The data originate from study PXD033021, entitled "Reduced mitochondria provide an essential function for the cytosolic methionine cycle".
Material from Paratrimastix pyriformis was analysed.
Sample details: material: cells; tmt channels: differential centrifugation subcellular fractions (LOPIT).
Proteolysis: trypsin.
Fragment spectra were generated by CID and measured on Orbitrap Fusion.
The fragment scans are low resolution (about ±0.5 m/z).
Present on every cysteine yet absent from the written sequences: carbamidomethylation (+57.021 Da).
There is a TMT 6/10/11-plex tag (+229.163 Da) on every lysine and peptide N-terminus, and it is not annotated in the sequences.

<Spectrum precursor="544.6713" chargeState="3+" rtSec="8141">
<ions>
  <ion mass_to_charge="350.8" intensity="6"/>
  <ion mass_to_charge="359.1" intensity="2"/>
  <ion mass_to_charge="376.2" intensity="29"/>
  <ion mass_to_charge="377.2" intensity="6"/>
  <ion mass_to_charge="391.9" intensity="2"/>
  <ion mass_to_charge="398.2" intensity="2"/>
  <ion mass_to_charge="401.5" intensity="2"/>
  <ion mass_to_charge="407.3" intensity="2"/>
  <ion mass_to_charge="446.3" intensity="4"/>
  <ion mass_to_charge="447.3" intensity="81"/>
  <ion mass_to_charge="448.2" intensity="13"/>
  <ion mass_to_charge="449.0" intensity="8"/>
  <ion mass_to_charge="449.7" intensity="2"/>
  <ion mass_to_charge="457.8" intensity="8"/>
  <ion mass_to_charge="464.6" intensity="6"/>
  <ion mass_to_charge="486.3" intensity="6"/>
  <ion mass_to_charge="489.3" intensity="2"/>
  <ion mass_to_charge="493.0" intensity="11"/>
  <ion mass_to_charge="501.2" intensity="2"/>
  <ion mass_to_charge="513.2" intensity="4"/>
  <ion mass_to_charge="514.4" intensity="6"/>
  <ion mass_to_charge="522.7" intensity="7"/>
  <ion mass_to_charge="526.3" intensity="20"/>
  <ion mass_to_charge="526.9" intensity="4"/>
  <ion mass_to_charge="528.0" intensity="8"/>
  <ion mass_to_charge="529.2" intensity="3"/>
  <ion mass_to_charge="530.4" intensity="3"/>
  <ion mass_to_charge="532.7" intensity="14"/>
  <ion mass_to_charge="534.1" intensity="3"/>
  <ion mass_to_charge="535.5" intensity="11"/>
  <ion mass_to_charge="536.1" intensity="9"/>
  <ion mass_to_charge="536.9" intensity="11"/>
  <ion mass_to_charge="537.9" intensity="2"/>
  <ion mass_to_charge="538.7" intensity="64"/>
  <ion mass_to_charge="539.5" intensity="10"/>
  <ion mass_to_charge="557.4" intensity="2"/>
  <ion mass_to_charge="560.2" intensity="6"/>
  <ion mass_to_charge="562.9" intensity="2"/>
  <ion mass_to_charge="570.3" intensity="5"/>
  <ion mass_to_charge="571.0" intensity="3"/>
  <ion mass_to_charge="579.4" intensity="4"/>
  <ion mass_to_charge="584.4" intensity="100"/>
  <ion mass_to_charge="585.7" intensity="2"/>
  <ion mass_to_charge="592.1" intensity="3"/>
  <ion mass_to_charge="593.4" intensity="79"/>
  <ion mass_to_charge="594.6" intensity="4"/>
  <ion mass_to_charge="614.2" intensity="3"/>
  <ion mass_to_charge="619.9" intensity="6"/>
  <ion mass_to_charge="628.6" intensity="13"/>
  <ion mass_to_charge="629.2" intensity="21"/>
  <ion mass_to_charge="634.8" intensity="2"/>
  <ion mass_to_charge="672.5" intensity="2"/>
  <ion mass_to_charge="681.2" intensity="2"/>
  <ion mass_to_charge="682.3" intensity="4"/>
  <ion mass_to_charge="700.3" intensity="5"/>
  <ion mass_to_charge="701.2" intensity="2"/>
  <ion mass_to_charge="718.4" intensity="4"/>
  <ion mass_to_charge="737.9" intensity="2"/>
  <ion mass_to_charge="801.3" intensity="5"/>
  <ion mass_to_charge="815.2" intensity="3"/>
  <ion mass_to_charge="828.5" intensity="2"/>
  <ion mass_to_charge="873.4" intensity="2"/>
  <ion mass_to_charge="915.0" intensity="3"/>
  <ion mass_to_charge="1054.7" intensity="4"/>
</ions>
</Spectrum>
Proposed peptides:
#1 DLIETLGTIAK, secure, 99%
Modifications: only the fixed ones | Organism: Paratrimastix pyriformis | Measured neutral mass: 1630.992 Da | Residues whose order the peaks leave open: D1-E4, G7-T8
Assigned peaks: 376.2 -> y1, 377.2 -> y1 isotope, 447.3 -> y2, 448.2 -> y2 isotope, 536.9 -> b8²⁺, 538.7 -> precursor-H2O³⁺, 560.2 -> y3, 584.4 -> b9-H2O²⁺, 593.4 -> b9²⁺, 629.2 -> b10²⁺, 682.3 -> b4-H2O, 700.3 -> b4, 701.2 -> b4 isotope, 718.4 -> y5, 801.3 -> b5